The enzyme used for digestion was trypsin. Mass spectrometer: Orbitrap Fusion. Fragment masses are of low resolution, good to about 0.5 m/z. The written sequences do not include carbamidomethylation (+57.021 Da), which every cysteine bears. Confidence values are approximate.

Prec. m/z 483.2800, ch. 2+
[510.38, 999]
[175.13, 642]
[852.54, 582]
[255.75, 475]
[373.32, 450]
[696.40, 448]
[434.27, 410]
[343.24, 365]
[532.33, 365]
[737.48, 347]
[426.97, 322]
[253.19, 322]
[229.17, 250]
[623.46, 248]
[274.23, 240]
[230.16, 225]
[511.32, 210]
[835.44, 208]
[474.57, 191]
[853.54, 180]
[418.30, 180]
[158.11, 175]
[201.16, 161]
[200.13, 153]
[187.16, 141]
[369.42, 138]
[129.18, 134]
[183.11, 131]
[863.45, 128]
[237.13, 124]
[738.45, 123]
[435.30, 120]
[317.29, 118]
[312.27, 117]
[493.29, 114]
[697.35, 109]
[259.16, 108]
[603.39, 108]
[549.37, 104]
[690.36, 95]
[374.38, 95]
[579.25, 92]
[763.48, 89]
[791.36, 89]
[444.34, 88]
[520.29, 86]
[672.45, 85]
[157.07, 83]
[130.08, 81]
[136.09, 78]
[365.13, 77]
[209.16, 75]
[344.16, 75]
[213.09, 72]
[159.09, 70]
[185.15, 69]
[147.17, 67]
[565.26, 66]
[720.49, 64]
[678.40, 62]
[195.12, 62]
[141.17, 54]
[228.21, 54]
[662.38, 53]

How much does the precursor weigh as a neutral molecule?
From (m/z − 1.00728) × 2 we get 964.545 Da.

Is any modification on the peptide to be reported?
None.

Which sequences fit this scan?
IDNIHVVR
Probability: 99%
Runners-up: -

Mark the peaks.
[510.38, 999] y4
[175.13, 642] y1
[852.54, 582] y7
[255.75, 475] y4^2
[373.32, 450] y3
[696.40, 448] unassigned
[434.27, 410] unassigned
[343.24, 365] b3
[532.33, 365] unassigned
[737.48, 347] y6
[426.97, 322] y7^2
[253.19, 322] unassigned
[229.17, 250] b2
[623.46, 248] y5
[274.23, 240] y2
[230.16, 225] unassigned
[511.32, 210] y4+i
[835.44, 208] unassigned
[474.57, 191] parent-H2O^2
[853.54, 180] y7+i
[418.30, 180] unassigned
[158.11, 175] y1-NH3
[201.16, 161] a2
[200.13, 153] unassigned
[187.16, 141] unassigned
[369.42, 138] y6^2
[129.18, 134] unassigned
[183.11, 131] unassigned
[863.45, 128] unassigned
[237.13, 124] unassigned
[738.45, 123] y6+i
[435.30, 120] unassigned
[317.29, 118] unassigned
[312.27, 117] y5^2
[493.29, 114] unassigned
[697.35, 109] unassigned
[259.16, 108] unassigned
[603.39, 108] unassigned
[549.37, 104] unassigned
[690.36, 95] unassigned
[374.38, 95] y3+i
[579.25, 92] unassigned
[763.48, 89] a7
[791.36, 89] b7
[444.34, 88] unassigned
[520.29, 86] unassigned
[672.45, 85] unassigned
[157.07, 83] y1-H2O
[130.08, 81] unassigned
[136.09, 78] unassigned
[365.13, 77] unassigned
[209.16, 75] unassigned
[344.16, 75] unassigned
[213.09, 72] unassigned
[159.09, 70] unassigned
[185.15, 69] unassigned
[147.17, 67] unassigned
[565.26, 66] unassigned
[720.49, 64] y6-NH3
[678.40, 62] unassigned
[195.12, 62] unassigned
[141.17, 54] unassigned
[228.21, 54] unassigned
[662.38, 53] unassigned

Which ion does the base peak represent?
It is y4 at m/z 510.38: the last 4 residues (HVVR), charge 1+.

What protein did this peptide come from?
Cyclic pyranopterin monophosphate synthase (moaC, A0R448), residues 136 to 143.

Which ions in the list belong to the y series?
y1, y2, y3, y4, y5, y6 and y7.

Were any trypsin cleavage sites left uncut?
No missed sites.